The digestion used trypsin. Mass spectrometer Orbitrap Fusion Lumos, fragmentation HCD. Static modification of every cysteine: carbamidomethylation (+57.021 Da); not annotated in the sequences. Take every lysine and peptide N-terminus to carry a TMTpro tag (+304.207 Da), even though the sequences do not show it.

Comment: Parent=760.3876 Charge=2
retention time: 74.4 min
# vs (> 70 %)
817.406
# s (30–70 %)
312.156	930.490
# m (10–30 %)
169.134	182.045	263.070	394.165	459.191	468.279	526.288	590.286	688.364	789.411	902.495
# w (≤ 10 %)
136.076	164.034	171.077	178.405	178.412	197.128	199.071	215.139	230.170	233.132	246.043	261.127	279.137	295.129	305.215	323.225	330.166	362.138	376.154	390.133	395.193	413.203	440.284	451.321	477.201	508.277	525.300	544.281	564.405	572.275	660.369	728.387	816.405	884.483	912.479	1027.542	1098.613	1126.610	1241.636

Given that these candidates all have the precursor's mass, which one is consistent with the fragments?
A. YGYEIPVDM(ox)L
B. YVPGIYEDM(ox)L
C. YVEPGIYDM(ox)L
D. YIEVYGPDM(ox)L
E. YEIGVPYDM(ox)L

Answer: A
Matched b and y ions stand at 11 for A, 5 for B, 5 for C, 5 for D and 5 for E.

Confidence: secure
Fragment annotation: 817.406: b4; 930.490: b5; 312.156: internal-PVD; 590.286: y5; 263.070: internal-DM(ox); 688.364: b3; 902.495: a5; 789.411: a4; 169.134: internal-PV-CO; 526.288: y5-CH4SO; 394.165: y3; 459.191: internal-PVDM(ox); 468.279: b1; 330.166: y3-CH4SO; 279.137: y2; 525.300: b2; 215.139: y2-CH4SO; 660.369: a3; 197.128: internal-PV; 440.284: a1; 376.154: y3-H2O; 305.215: cleaved tag; 1027.542: b6; 1241.636: b8; 1126.610: b7; 572.275: y5-H2O; 362.138: internal-VDM(ox); 136.076: imm(Y); 728.387: p-CH4SO^2+; 261.127: y2-H2O; 912.479: b5-H2O; 1098.613: a7